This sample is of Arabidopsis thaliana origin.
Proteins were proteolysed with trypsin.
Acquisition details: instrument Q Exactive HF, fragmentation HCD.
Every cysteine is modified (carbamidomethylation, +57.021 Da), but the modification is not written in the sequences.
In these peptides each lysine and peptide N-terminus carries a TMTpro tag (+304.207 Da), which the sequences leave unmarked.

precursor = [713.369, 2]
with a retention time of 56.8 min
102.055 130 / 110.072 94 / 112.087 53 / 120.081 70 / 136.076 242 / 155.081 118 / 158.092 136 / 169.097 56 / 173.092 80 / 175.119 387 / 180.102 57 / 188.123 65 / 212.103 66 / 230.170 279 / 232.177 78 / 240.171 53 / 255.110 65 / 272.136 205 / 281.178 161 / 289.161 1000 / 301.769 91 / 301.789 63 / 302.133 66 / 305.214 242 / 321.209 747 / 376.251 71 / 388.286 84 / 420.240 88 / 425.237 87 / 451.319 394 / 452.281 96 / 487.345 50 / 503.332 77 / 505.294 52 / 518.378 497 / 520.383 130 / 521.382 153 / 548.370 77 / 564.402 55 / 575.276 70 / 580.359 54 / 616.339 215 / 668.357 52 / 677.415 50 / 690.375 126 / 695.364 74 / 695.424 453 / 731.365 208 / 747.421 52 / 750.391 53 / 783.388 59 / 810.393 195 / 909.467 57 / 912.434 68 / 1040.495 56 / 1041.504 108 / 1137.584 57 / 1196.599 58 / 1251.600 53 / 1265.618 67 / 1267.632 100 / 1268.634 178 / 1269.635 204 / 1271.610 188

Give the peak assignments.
[(289.161, "y2"), (175.119, "y1"), (305.214, "intact tag"), (616.339, "y5"), (731.365, "y6"), (272.136, "y2-NH3"), (810.393, "b4"), (158.092, "y1-NH3"), (452.281, "b1"), (695.364, "b3"), (120.081, "F immonium"), (909.467, "b5"), (1137.584, "b7"), (112.087, "R-NH3 immonium"), (1251.600, "b8")]

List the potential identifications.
{"FQDDVLDNR": "99%"}

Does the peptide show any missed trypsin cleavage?
No, none.